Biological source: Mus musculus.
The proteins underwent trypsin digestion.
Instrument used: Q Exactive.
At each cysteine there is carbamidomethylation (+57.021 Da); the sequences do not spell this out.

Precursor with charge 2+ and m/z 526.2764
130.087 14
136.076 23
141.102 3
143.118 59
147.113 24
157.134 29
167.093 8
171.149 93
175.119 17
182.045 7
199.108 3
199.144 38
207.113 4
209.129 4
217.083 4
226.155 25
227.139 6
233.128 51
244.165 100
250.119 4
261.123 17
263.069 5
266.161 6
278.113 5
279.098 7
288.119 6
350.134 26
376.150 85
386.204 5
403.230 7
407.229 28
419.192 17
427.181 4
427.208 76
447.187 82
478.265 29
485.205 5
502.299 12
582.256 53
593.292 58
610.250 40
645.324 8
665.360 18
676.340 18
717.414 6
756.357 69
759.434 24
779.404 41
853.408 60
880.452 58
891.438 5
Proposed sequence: VVPYDAYPK
Reliability: 99%
Elemental formula: C51H74N10O14; Mass error: -0.3 ppm; Share of listed intensity explained: 69%; Cleavages seen: 7 of 8; Protein match: Titin (Ttn, A2ASS6); Position in protein: 14809-14817; Specificity: one end was not made by the enzyme
Fragment assignments: 130.087 y1-NH3 | 136.076 imm Y | 147.113 y1 | 171.149 a2 | 199.144 b2 | 226.155 y2-H2O | 227.139 y2-NH3 | 233.128 int. PY-CO | 244.165 y2 | 261.123 int. PY | 279.098 int. YD | 350.134 int. YDA | 376.150 int. PYD | 407.229 y3 | 427.208 y7 2+ | 447.187 int. PYDA | 478.265 y4 | 593.292 y5 | 610.250 int. PYDAY | 645.324 b6 | 756.357 y6 | 853.408 y7